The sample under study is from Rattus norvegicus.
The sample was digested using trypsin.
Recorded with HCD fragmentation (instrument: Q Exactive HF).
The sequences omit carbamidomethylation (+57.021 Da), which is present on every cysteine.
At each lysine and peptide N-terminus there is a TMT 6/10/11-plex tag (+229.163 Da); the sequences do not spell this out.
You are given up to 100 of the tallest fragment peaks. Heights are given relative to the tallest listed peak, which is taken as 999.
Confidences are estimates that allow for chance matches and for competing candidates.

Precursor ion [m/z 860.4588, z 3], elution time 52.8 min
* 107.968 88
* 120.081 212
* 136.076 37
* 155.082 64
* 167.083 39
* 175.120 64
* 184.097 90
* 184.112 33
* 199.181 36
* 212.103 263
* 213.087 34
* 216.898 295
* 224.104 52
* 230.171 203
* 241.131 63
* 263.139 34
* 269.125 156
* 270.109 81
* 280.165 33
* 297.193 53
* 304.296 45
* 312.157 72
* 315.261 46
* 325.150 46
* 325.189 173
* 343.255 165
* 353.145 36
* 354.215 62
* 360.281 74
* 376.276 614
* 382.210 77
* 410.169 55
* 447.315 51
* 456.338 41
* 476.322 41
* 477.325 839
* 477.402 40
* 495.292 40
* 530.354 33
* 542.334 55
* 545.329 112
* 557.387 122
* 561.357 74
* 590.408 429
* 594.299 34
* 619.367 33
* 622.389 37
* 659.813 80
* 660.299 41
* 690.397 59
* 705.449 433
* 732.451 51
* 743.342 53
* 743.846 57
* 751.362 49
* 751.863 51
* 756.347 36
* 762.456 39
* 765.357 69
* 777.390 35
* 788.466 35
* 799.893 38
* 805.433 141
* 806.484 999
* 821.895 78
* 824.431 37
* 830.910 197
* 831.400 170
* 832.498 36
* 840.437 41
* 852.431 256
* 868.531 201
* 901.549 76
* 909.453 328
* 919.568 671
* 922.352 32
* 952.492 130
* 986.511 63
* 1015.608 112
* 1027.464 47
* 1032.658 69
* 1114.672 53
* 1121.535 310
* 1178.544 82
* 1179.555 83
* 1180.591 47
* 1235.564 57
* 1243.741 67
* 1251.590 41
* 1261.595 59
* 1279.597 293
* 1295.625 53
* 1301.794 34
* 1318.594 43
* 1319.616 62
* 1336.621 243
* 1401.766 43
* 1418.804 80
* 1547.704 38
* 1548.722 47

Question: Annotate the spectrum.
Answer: 376.28 = y1; 477.33 = y2; 590.41 = y3; 806.48 = y5; 919.57 = y6; 1032.66 = y7; 1243.74 = y9; 343.26 = b1; 545.33 = b2; 852.43 = b4; 909.45 = b5; 1121.54 = b7; 1178.54 = b8; 1279.60 = b9; 1336.62 = b10; 1547.70 = b12; 788.47 = y5-H2O; 901.55 = y6-H2O; 1261.60 = b9-H2O; 315.26 = a1; 824.43 = a4; 155.08 = int(GP); 212.10 = int(PN); 213.09 = int(PD); 269.13 = int(GPN); 270.11 = int(GPD); 325.19 = int(PNI); 382.21 = int(GPNI); 120.08 = Imm-F; 230.17 = tag ion; 1179.56 = b8 iso1

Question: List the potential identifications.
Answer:
1. IW[Oxidation]CFGPDGTGPNILTDITK, probable